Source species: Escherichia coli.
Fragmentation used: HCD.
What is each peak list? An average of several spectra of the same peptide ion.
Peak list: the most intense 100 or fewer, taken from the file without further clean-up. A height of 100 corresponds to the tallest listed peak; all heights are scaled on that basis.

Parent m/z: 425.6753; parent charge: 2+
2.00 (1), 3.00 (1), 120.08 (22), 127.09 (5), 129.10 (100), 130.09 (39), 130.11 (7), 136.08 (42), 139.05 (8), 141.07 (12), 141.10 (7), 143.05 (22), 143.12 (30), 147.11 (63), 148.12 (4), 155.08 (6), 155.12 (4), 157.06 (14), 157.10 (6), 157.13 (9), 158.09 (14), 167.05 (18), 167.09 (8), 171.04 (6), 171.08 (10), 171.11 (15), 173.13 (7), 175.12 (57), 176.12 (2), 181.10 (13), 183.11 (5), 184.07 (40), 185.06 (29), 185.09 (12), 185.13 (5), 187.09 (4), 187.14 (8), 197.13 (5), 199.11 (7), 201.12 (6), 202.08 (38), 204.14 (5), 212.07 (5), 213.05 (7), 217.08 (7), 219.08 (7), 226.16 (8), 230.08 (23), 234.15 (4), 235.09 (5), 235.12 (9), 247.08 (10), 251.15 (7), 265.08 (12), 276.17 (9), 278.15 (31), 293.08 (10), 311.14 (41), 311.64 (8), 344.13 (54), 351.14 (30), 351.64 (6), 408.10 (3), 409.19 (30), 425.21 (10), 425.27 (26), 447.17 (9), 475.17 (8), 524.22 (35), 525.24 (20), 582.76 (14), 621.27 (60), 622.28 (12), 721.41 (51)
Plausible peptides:
1. NDPDMMK | very strong
Modifications: none
Elemental formula: C33H55N9O13S2
Calculated mass: 849.3361 Da
Cleavages seen: 5 of 6
Source protein: Penicillin-binding protein activator LpoA (lpoA, P45464)
Protein positions: 216-222
Species: Escherichia coli
Stretches of unproven order: N1-D2
Explained peaks:
129.10: y1-H2O
147.11: y1
621.27: y5
344.13: int PDM
311.14: y5²⁺
130.09: y1-NH3
202.08: a2
524.22: y4
278.15: y2
409.19: y3
230.08: b2
622.28: y5 M+1
311.64: y5²⁺ M+1
475.17: int PDMM
213.05: b2-NH3
130.11: y1-H2O M+1
212.07: b2-H2O
148.12: y1 M+1